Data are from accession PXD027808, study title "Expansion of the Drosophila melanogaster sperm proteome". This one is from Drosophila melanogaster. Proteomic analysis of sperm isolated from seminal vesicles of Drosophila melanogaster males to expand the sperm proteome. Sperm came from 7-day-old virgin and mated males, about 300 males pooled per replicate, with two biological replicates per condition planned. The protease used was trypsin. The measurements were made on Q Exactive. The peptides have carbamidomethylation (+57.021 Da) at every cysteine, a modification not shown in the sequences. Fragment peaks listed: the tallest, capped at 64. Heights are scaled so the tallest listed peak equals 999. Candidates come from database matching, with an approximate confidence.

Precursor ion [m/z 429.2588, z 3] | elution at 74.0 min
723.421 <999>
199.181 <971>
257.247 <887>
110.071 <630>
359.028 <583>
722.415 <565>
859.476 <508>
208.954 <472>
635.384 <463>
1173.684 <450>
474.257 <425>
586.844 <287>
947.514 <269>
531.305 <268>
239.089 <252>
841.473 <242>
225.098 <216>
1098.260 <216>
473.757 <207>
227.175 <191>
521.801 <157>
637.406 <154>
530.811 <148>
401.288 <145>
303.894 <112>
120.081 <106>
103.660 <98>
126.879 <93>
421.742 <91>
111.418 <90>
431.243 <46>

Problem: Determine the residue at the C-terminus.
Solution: Arginine [R].

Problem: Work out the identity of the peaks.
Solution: 401.29 -> y3 +LIR | 635.38 -> y5 +FS | 722.42 -> y6 +S | 859.48 -> y7 +H | 473.76 -> y8^2 +S | 586.84 -> y10^2 +LL | 227.18 -> b2 +IL | 841.47 -> y7-H2O | 199.18 -> a2 | 225.10 -> int SH | 110.07 -> Imm-H | 120.08 -> Imm-F

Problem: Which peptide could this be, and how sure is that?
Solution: ILLSHSFSLIR
Probability: 99%

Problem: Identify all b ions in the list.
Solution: b2.

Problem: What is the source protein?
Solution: Dynein axonemal heavy chain 2 (kl-2, Q5LJP0), residues 1056 to 1066 (other genes whose proteins hold it: 1).